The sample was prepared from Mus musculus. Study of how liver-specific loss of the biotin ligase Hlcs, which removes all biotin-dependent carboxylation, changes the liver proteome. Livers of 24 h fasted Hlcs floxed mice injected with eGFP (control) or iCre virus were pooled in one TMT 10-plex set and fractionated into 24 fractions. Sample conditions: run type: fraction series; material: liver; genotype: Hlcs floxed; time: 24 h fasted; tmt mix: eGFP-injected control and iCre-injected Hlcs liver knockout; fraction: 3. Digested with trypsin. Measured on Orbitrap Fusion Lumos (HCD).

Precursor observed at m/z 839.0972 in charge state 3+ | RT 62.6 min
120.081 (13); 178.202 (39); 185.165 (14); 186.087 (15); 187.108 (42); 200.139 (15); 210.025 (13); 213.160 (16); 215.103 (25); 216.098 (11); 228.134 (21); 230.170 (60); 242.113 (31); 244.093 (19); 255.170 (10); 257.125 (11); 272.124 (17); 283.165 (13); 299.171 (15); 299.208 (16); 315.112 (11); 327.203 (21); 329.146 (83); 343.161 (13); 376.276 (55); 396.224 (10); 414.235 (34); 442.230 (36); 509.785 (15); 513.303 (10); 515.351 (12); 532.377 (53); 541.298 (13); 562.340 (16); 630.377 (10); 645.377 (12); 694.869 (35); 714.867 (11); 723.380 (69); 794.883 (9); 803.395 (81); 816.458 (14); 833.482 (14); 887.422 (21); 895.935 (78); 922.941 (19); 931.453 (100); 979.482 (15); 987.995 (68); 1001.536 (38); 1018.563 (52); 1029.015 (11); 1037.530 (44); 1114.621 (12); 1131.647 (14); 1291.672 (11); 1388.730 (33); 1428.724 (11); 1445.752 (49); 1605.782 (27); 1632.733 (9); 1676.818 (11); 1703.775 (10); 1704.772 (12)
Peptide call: DVGGIVLANAC[Carbamidomethyl]GPC[Carbamidomethyl]IGQWDRK[TMT6plex]
Reliability: 99%
Other candidates: none
Modifications: carbamidomethylation on C11, carbamidomethylation on C14 and a TMT 6/10/11-plex tag on K21 | Formula: C105[13C]4H176N31[15N]O32S2 | Explained intensity: 85% | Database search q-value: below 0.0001 | Source protein: Aconitate hydratase, mitochondrial (Aco2, Q99KI0) | Neutral mass: 2514.270 Da | Order not fixed by the main ion series: D1-V2, G16-Q17, W18-D19
Ions assigned:
376.276	y1
532.377	y2
833.482	y4
1018.563	y6
509.785	y6^2
1131.647	y7
1291.672	y8
1388.730	y9
694.869	y9^2
1445.752	y10
723.380	y10^2
1605.782	y11
803.395	y11^2
1676.818	y12
895.935	y13^2
931.453	y14^2
987.995	y15^2
1037.530	y16^2
215.103	b2
272.124	b3
329.146	b4
442.230	b5
541.298	b6
515.351	y2-NH3
630.377	y3-NH3
816.458	y4-NH3
1001.536	y6-NH3
1114.621	y7-NH3
1428.724	y10-NH3
714.867	y10-NH3^2
794.883	y11-NH3^2
887.422	y13-NH3^2
922.941	y14-NH3^2
979.482	y15-NH3^2
1029.015	y16-NH3^2
187.108	a2
414.235	a5
513.303	a6
185.165	int. IV-CO
186.087	int. AN
213.160	int. IV
228.134	int. GGI
257.125	int. ANA
299.171	int. LAN
315.112	int. C[Carbamidomethyl]GP
327.203	int. VGGI
230.170	whole tag